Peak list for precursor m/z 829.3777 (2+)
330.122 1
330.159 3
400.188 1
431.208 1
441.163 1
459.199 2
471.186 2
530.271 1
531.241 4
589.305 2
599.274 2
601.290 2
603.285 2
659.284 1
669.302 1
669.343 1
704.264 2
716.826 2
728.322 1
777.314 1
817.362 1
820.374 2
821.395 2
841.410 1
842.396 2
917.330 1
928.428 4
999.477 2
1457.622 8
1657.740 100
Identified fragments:
ion	m/z
y5	599.274
y6 +E	728.322
y7 +L	841.410
y8 +S	928.428
y9 +A	999.477
y13	1457.622
b3 +SLE	330.159
b4 +E	459.199
b6 +AE	659.284
b8 +AS	817.362
a4	431.208
prec-18^2+	820.374
prec	1657.740
Best match: SLEEAEASLEHEEGK
Certainty: very high
Other candidates: none close
Mods: none | Molecular formula: C68H108N18O30 | Precursor mass error: -4.2 ppm | Backbone bonds with an ion: 8 of 14 | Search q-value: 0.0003 | Protein match: Myosin-4 (MYH4, Q9Y623) | Peptide ends: one end was not made by the enzyme | Residues whose order the peaks leave open: S1-L2, A5-E6, H11-K15

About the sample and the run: Proteins were digested with trypsin.